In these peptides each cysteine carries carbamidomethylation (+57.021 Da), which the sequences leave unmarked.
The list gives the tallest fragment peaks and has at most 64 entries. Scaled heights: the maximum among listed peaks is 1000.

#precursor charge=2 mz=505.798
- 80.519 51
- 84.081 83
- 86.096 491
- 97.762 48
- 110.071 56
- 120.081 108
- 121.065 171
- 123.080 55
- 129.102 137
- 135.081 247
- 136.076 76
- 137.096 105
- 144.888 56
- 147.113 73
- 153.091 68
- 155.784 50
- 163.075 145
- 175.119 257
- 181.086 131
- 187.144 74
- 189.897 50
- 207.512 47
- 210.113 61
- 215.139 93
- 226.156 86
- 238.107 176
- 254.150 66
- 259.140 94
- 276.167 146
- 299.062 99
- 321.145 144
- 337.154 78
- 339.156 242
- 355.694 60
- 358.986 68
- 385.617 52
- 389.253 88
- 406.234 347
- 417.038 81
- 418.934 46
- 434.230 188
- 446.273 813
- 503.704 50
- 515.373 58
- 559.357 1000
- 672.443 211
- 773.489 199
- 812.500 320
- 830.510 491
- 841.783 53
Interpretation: no peptide assigned

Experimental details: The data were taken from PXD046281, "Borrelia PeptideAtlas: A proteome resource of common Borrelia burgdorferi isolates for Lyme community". Species of origin: Borreliella burgdorferi. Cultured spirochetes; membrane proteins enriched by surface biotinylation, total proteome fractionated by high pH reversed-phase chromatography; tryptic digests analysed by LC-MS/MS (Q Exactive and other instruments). Conditions of this sample: run type: fraction series; strain: B31-5A4; extract: total proteome, high pH reversed-phase fractionation; fraction: fraction 9.